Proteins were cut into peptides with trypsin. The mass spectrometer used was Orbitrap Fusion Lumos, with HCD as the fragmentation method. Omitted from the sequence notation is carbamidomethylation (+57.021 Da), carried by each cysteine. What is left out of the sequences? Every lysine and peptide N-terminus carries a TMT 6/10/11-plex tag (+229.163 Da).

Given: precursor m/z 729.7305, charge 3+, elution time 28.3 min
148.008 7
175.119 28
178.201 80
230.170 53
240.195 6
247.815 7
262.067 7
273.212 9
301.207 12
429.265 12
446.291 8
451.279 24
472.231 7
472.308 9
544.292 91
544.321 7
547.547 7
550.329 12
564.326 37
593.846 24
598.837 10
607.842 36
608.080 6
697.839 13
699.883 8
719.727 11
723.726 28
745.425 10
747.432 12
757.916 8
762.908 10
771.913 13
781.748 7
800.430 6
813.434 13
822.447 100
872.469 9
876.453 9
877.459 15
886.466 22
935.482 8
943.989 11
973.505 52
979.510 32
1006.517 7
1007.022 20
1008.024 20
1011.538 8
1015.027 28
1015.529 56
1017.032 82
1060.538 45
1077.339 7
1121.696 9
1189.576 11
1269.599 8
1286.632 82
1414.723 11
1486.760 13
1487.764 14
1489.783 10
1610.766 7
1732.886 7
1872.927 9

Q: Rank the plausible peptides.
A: AQDKPESPSGSTQIQR - 0.99

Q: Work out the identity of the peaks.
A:
ion	m/z
y1+	175.119
cleaved tag	230.170
a1+	273.212
b1+	301.207
b2+	429.265
b4++	451.279
b3+	544.292
y4+	544.321
b6++	564.326
b7-H2O++	598.837
b7++	607.842
b9++	699.883
p-H2O+++	723.726
b11-H2O++	762.908
b11++	771.913
b12-H2O++	813.434
y8+	876.453
b13-H2O++	877.459
b13++	886.466
y15-NH3++	935.482
y15++	943.989
y9+	973.505
y10+	1060.538
y11+	1189.576
y12-NH3+	1269.599
y12+	1286.632

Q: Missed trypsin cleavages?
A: None were missed.

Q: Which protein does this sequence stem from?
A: Unconventional myosin-IXb (Myo9b, Q9QY06), residues 1258 to 1273.

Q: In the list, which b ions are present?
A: b1, b2, b3, b4, b6, b7, b9, b11 and b13.